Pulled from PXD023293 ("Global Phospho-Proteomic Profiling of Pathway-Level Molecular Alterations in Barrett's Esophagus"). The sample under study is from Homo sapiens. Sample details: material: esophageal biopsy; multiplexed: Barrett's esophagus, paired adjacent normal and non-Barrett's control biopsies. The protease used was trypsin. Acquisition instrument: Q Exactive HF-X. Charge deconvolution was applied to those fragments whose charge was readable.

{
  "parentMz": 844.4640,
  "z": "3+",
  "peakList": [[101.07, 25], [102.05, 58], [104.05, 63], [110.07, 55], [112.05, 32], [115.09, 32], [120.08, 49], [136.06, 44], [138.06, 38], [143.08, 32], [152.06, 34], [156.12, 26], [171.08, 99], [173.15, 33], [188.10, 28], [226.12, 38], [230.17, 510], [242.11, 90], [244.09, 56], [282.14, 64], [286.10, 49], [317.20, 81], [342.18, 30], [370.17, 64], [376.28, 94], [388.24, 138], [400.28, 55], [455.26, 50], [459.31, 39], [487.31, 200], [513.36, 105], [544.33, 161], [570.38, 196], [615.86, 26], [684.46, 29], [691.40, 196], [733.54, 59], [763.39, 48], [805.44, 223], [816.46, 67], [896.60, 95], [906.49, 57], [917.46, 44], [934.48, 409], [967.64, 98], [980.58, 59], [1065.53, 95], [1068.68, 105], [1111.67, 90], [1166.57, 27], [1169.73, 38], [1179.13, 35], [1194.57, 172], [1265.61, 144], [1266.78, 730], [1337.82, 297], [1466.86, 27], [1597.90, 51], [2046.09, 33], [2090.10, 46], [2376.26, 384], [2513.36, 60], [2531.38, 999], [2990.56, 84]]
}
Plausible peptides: {"(+229.16)-SAVGFNEMEAPTTAYK(+229.16)K(+229.16)": "99%"}
Molecular formula: C105[13C]12H186N23[15N]3O33S
Monoisotopic mass: 2530.3710 Da
Error: -0.3 ppm
Intensity explained: 71%
Cleavages seen: 16 of 16
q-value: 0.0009
Protein match: Hematopoietic lineage cell-specific protein (HCLS1, P14317)
Position in protein: 208-224
Organism: Homo sapiens
Precursor neutral mass: 2530.370 Da
Residues the ladder does not order: none
Identified fragments: 376.28 [y1+], 733.54 [y2+], 896.60 [y3+], 967.64 [y4+], 1068.68 [y5+], 1169.73 [y6+], 1266.78 [y7+], 1337.82 [y8+], 1466.86 [y9+], 1597.90 [y10+], 317.20 [b1+], 388.24 [b2+], 487.31 [b3+], 544.33 [b4+], 691.40 [b5+], 805.44 [b6+], 934.48 [b7+], 1065.53 [b8+], 1194.57 [b9+], 1265.61 [b10+], 917.46 [b7-NH3+], 459.31 [a3+], 906.49 [a7+], 1166.57 [a9+], 2531.38 [prec+], 244.09 [internal NE], 102.05 [E immonium], 104.05 [M immonium], 120.08 [F immonium], 230.17 [whole tag]